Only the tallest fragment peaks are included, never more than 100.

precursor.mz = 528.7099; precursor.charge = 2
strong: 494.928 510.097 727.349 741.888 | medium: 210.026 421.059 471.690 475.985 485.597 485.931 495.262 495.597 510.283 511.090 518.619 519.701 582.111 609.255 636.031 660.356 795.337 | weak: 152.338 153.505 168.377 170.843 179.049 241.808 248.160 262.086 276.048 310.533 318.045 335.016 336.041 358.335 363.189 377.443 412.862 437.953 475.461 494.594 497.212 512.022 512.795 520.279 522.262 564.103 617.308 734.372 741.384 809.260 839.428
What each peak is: {"y2+": 248.160, "y3+": 363.189, "y5+": 609.255, "y6+": 795.337, "y7++": 471.690, "b3+": 262.086, "b7+": 809.260, "prec-H2O++": 519.701}
Possible identities:
1. GGM(ox)WDMDTK: 90%
Theoretical neutral mass: 1055.4052 Da; Precursor error: +0.0 ppm; Matched intensity: 11%; Protein: Formate acetyltransferase (pflB, Q99WZ7); Protein positions: 69-77

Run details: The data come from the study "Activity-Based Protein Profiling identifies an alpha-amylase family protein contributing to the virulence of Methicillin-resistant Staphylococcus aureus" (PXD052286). The sample comes from Staphylococcus aureus. Recorded for this sample: strain: USA300 JE2; material: cells; medium: tryptic soy agar with 100 mM MgCl2; time: 24 h growth; extract: streptavidin enrichment of probe-labelled proteins. The protein sample was treated with trypsin for digestion. Fragment spectra were generated by CID and measured on LTQ Orbitrap.